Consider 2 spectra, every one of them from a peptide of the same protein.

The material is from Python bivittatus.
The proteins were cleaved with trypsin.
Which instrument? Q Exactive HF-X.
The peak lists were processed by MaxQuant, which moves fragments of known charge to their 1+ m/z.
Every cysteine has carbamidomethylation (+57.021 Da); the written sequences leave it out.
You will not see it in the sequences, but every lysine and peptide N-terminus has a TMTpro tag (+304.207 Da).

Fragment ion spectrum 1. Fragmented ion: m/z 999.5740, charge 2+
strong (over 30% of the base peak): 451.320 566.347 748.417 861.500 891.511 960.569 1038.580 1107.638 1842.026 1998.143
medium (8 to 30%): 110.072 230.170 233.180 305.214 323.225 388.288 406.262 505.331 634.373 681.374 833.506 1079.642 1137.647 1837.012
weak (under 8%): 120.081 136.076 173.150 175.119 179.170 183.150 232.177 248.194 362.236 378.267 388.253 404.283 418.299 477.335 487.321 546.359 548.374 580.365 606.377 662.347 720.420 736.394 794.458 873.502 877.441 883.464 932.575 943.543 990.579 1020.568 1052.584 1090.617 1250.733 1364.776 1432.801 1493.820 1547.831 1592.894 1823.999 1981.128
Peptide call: TVENLVFPLDDK
Confidence in the match: 0.99
Annotation: 451.320 y1, 566.347 y2, 681.374 y3, 794.458 y4, 891.511 y5, 1038.580 y6, 1137.647 y7, 1250.733 y8, 1364.776 y9, 1493.820 y10, 1592.894 y11, 406.262 b1, 505.331 b2, 634.373 b3, 748.417 b4, 861.500 b5, 960.569 b6, 1107.638 b7, 1432.801 b10, 1547.831 b11, 873.502 y5-18, 1020.568 y6-18, 487.321 b2-18, 943.543 b6-17, 1090.617 b7-17, 378.267 a1, 477.335 a2, 606.377 a3, 720.420 a4, 833.506 a5, 932.575 a6, 1079.642 a7, 1998.143 precursor, 120.081 immonium F, 305.214 cleaved tag

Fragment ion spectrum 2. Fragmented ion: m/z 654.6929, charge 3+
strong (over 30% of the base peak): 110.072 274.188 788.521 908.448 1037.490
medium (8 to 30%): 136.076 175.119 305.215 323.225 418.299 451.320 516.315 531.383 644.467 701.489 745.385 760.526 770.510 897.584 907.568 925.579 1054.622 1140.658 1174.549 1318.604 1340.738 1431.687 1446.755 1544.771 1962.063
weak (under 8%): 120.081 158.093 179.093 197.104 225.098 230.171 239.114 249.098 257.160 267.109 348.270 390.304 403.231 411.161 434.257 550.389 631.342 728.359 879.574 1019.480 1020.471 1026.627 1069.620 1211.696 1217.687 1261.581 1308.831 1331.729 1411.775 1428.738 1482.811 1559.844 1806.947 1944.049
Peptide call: ILLGSHEYNDLEVR
Confidence in the match: 0.99
Annotation: 175.119 y1, 274.188 y2, 403.231 y3, 516.315 y4, 631.342 y5, 745.385 y6, 908.448 y7, 1037.490 y8, 1174.549 y9, 1261.581 y10, 1318.604 y11, 1431.687 y12, 1544.771 y13, 418.299 b1, 531.383 b2, 644.467 b3, 701.489 b4, 788.521 b5, 925.579 b6, 1054.622 b7, 1217.687 b8, 1331.729 b9, 1446.755 b10, 1559.844 b11, 158.093 y1-17, 257.160 y2-17, 728.359 y6-17, 1019.480 y8-18, 1020.471 y8-17, 770.510 b5-18, 907.568 b6-18, 1428.738 b10-18, 390.304 a1, 760.526 a5, 897.584 a6, 1026.627 a7, 1962.063 precursor, 197.104 internal SH-28, 225.098 internal SH, 239.114 internal HE-28, 249.098 internal HE-18, 267.109 internal HE, 411.161 internal GSHE, 110.072 immonium H, 136.076 immonium Y, 305.215 cleaved tag

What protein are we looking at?
Multimerin-1 (MMRN1, A0A9F2R7H8).

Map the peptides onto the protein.
TVENLVFPLDDK (348-359), ILLGSHEYNDLEVR (571-584).

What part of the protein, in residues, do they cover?
The peptides include 26 of the 953 residues of the protein (3%).